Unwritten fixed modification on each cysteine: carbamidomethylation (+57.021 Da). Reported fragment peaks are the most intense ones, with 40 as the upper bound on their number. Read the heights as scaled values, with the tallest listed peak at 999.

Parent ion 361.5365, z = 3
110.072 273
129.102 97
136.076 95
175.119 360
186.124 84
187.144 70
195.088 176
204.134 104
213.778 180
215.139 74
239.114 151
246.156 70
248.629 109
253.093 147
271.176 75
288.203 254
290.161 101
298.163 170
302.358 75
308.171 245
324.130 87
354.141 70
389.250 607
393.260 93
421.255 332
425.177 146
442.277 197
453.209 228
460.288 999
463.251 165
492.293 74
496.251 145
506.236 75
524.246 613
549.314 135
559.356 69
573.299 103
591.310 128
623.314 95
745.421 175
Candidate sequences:
1. VTHDAVATIR | secure, 99%
Mods: none
Precursor error: -0.3 ppm
Share of listed intensity explained: 67%
Backbone bonds with an ion: 7 of 9
Neutral mass: 1081.588 Da
Residues the ladder does not order: V1-H3
Marked peaks: y4 at 460.288, b5 at 524.246, y3 at 389.250, y1 at 175.119, immonium H at 110.072, y2 at 288.203, b4 at 453.209, y4-H2O at 442.277, y7 at 745.421, internal TH at 239.114, internal HD at 253.093, internal THDA at 425.177, a5 at 496.251, b6 at 623.314, internal HDA at 324.130, y3-H2O++ at 186.124, y2-NH3 at 271.176, b5-H2O at 506.236, internal TI at 215.139, internal THD at 354.141, internal TI-CO at 187.144, y5 at 559.356

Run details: The specimen is from Legionella pneumophila. Protease: trypsin. Spectra were acquired by HCD fragmentation; the instrument was Q Exactive.